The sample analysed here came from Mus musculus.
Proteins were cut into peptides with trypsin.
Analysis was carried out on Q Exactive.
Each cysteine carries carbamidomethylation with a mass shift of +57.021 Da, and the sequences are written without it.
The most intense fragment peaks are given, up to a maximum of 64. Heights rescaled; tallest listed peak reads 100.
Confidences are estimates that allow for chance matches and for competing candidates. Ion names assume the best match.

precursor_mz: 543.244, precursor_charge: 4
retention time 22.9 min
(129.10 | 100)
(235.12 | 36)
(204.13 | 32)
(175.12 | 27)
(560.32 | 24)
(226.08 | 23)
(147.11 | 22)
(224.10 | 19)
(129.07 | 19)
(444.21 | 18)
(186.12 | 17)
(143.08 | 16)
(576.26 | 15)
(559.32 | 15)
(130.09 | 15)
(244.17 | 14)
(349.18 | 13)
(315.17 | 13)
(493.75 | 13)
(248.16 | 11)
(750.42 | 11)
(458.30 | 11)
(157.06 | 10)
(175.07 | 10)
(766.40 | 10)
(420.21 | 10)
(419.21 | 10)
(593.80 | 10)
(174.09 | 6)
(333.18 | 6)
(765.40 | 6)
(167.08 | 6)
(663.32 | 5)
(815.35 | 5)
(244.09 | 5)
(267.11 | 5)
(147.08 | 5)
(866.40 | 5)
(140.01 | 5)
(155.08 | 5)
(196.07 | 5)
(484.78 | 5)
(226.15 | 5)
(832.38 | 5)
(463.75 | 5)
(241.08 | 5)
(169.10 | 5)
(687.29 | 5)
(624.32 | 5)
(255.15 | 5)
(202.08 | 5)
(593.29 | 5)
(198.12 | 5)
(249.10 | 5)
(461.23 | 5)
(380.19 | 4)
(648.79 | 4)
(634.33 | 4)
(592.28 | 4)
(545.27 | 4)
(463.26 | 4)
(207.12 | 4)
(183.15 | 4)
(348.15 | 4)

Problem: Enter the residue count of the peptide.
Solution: 19 residues.

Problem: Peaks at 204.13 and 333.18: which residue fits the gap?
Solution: The residue matching the gap of 129.05 is glutamate (E), residue mass 129.04.

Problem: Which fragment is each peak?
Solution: 129.10 (y1-H2O), 130.09 (y1-NH3), 143.08 (b2), 147.11 (y1), 186.12 (y2-H2O), 204.13 (y2), 315.17 (y3-H2O), 333.18 (y3), 380.19 (EHI internal), 444.21 (y4-NH3), 461.23 (y4), 576.26 (y5), 648.79 (y11^2+), 663.32 (b7-H3PO4), 687.29 (y6-NH3), 815.35 (y7-NH3), 832.38 (y7)

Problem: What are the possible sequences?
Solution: {"AAGS(ph)KEHIPHTEQQDQEGK": "95%"}